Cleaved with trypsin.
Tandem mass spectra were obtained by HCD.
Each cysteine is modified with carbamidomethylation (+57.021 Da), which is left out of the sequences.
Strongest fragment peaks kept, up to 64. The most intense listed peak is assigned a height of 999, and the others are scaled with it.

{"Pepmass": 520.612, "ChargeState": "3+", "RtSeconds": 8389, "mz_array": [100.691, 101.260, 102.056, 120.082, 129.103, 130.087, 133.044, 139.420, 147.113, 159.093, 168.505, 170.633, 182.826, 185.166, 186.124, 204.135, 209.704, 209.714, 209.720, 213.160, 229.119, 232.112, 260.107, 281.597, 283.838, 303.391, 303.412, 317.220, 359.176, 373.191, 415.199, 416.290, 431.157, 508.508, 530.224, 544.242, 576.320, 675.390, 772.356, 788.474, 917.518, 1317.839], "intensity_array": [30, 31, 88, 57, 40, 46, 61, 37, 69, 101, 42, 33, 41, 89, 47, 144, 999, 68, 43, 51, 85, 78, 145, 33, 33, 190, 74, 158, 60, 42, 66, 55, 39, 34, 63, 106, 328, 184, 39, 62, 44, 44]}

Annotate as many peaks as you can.
y5 576.320 | y6 675.390 | y3 317.220 | y2 204.135 | b4 544.242 | imm W 159.093 | imm E 102.056 | b2 229.119 | y1 147.113 | b3 415.199 | internal DWEV 530.224 | y7 788.474 | imm C(cam) 133.044 | internal VCV 359.176 | y4 416.290 | y2-H2O 186.124 | y1-NH3 130.087 | y8 917.518 | internal LVC 373.191 | y1-H2O 129.103 | internal DWE 431.157 | b6 772.356

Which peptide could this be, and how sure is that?
IDWEVELVCVIGK
Confidence in the match: 99%